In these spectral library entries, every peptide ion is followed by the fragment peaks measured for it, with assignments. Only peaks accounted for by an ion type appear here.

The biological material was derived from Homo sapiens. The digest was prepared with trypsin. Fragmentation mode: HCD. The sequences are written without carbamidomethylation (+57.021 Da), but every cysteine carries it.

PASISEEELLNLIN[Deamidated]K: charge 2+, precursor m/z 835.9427
129.102 24 y1-H2O
130.086 16 y1-NH3
141.102 51 a2
147.113 32 y1
159.076 7 int. AS
169.097 71 b2
173.128 30 int. SI-CO
201.123 23 int. SI
215.139 9 int. EL-CO
217.082 8 int. SE
228.134 18 a3
229.118 9 int. IN[Deamidated]
238.118 56 b3-H2O
243.133 8 int. EL
256.129 100 b3
262.138 43 y2
341.218 50 a4
351.202 36 b4-H2O
369.213 17 b4
375.224 38 y3
438.233 8 b5-H2O
456.244 11 b5
488.308 19 y4
602.351 37 y5
714.331 7 b7
715.435 27 y6
826.938 7 parent-H2O++
843.367 14 b8
928.465 15 a9
938.448 9 b9-H2O
956.457 15 b9
1086.603 25 y9
1183.582 7 b11
1215.648 20 y10
1302.676 70 y11
1415.762 15 y12
1502.791 26 y13
1573.840 8 y14
1574.836 9 y14 M+1
Probability correct: 99%